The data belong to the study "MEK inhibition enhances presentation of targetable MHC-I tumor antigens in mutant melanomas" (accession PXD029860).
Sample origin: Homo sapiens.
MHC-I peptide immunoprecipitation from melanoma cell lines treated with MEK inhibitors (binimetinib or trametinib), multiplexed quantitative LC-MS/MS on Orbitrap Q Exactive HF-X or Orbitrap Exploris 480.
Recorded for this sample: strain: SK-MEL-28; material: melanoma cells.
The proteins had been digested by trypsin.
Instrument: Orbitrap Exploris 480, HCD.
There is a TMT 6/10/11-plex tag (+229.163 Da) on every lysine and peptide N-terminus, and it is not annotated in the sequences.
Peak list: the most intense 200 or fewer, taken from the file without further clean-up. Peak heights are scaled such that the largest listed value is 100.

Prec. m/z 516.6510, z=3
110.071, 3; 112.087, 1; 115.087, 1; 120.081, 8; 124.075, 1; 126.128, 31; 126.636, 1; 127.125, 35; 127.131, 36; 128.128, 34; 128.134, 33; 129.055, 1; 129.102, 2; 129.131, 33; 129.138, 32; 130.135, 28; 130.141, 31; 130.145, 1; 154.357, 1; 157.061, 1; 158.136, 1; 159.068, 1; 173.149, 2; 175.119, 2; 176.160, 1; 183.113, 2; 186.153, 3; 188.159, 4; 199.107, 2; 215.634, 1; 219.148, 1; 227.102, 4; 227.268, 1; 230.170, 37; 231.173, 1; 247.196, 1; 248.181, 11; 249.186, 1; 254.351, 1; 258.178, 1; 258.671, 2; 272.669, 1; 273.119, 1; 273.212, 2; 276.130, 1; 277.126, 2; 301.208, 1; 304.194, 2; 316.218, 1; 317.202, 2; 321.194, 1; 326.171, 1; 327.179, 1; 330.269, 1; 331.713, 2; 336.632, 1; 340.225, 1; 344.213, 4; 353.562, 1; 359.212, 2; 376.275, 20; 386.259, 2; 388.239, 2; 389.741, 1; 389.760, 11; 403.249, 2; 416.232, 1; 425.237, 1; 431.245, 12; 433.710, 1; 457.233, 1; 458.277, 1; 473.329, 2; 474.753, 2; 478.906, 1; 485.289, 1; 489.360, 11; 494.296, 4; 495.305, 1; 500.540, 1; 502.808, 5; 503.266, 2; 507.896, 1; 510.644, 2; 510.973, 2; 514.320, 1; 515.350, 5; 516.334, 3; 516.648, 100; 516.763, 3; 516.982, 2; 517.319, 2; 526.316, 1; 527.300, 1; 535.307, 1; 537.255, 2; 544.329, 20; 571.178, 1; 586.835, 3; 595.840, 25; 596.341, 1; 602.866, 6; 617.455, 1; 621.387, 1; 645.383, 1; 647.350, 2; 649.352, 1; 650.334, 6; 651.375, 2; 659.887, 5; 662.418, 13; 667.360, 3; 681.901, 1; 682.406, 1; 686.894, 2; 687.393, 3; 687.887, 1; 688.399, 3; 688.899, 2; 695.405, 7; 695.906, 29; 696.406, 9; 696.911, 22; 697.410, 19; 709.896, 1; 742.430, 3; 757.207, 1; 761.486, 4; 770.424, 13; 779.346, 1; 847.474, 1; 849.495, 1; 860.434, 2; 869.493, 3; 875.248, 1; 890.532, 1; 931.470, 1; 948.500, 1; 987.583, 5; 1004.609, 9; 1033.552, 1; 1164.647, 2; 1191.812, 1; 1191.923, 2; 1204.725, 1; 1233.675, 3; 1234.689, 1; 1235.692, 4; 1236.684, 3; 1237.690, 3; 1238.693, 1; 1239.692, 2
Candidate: NSLPEVFRK
Estimated confidence: 99%
Next best: none
PTMs: only the fixed ones
Intensity explained: 66%
Protein match: Protein-L-histidine N-pros-methyltransferase (METTL9, Q9H1A3)
Position in protein: 274-282
Organism: Homo sapiens
Peptide ends: one end was not made by the enzyme
Interpreted peaks:
* 376.275 = y1
* 340.225 = y3++
* 389.760 = y4++
* 1004.609 = y6
* 502.808 = y6++
* 1204.725 = y8
* 602.866 = y8++
* 344.213 = b1
* 431.245 = b2
* 544.329 = b3
* 770.424 = b5
* 869.493 = b6
* 586.835 = b8++
* 258.178 = y2-NH3++
* 662.418 = y3-NH3
* 331.713 = y3-NH3++
* 761.486 = y4-NH3
* 890.532 = y5-NH3
* 987.583 = y6-NH3
* 494.296 = y6-NH3++
* 526.316 = b3-H2O
* 527.300 = b3-NH3
* 316.218 = a1
* 403.249 = a2
* 742.430 = a5
* 510.644 = p-H2O+++
* 516.648 = p+++
* 326.171 = internal PEV
* 112.087 = imm(R-NH3)
* 120.081 = imm(F)
* 230.170 = tag ion
* 126.128 = reporter
* 127.125 = reporter
* 127.131 = reporter
* 128.128 = reporter
* 128.134 = reporter
* 129.131 = reporter
* 129.138 = reporter
* 130.135 = reporter
* 130.141 = reporter
* 130.145 = reporter
* 231.173 = tag ion isotope
* 516.982 = p+++ isotope
* 517.319 = p+++ 2nd isotope